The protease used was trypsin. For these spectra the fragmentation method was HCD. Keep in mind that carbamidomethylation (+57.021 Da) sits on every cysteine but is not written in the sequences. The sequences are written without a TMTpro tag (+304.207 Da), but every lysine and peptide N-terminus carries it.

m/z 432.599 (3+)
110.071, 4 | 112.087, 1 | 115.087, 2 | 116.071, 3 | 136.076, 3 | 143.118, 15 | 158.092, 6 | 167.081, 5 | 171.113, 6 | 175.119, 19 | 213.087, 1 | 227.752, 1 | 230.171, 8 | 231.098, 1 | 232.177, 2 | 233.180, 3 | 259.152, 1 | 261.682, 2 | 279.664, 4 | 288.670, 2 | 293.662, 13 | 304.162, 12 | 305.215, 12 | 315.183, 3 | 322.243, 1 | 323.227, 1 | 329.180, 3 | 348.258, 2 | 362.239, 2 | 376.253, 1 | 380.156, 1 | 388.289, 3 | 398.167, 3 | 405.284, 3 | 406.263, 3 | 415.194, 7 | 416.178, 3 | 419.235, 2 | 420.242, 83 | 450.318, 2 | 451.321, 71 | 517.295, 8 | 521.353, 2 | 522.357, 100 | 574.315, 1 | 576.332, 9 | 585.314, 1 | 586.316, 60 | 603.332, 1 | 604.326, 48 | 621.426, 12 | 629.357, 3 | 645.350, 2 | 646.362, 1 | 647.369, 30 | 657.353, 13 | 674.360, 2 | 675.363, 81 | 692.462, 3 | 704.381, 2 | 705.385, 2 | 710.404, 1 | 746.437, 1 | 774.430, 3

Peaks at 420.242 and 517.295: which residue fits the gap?
Difference 97.053, in line with proline (P) (residue mass 97.053).

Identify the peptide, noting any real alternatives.
DPSAVAK (0.99)

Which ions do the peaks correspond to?
mz,ion
451.321,y1
522.357,y2
261.682,y2^2
621.426,y3
692.462,y4
420.242,b1
517.295,b2
604.326,b3
675.363,b4
774.430,b5
586.316,b3-H2O
657.353,b4-H2O
576.332,a3
647.369,a4
746.437,a5
143.118,AV-CO internal
171.113,AV internal
329.180,SAVA internal
305.215,whole tag

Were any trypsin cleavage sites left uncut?
None present.

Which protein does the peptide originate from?
Glucose-6-phosphate isomerase (GPI, P06744), residues 235 to 241.

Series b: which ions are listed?
b1, b2, b3, b4 and b5.